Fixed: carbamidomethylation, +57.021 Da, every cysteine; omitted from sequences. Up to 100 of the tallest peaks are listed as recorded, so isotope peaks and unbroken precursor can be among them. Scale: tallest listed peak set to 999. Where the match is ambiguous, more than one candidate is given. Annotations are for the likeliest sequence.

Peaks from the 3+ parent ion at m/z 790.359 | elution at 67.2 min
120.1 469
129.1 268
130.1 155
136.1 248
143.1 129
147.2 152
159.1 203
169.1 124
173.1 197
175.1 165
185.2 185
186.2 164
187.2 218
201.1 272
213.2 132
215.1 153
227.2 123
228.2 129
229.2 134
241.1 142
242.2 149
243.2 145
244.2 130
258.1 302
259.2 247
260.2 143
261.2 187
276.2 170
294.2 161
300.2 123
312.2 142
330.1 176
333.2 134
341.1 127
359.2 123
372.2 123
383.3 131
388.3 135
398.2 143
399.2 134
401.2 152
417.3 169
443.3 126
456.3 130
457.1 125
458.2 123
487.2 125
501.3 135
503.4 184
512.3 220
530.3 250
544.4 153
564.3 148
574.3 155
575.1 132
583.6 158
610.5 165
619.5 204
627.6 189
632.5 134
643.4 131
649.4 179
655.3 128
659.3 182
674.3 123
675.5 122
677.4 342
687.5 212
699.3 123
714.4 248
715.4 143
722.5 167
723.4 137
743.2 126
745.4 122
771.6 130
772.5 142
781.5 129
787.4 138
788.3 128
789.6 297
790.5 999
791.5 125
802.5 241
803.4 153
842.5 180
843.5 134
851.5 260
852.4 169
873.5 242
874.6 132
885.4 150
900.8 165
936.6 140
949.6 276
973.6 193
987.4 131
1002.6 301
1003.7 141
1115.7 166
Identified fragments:
* 147.2 = y1 +K
* 388.3 = y3 +QI
* 503.4 = y4 +D
* 574.3 = y5 +A
* 687.5 = y6 +L
* 802.5 = y7 +D
* 949.6 = y8 +M[Oxidation]
* 632.5 = y11(2+) +NSI
* 333.2 = b3 +ANM[Oxidation]
* 501.3 = b5 +PA
* 129.1 = y1-18
* 169.1 = b2-17
* 120.1 = imm F
* 803.4 = y7 13C
Top candidate: ANM[Oxidation]PAAEEEFNSIM[Oxidation]DLADQIK
Posterior probability: 99%
Modified residues: oxidation on M3 and oxidation on M14; Formula: C99H157N25O38S2; Bond coverage: 10 of 20; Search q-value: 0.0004; Source protein: Uncharacterized protein (A0A913WUE9); Residues: 552-572; Measured neutral mass: 2368.055 Da

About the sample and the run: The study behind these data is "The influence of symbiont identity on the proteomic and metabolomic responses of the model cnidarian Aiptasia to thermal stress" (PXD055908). Sample species: Exaiptasia diaphana. Sample details: material: host tissue fraction (symbionts removed). Cleaved with trypsin. The instrument was Orbitrap Fusion Lumos, and the fragmentation method was HCD. Low-resolution MS/MS; allow 0.5 m/z on fragment masses.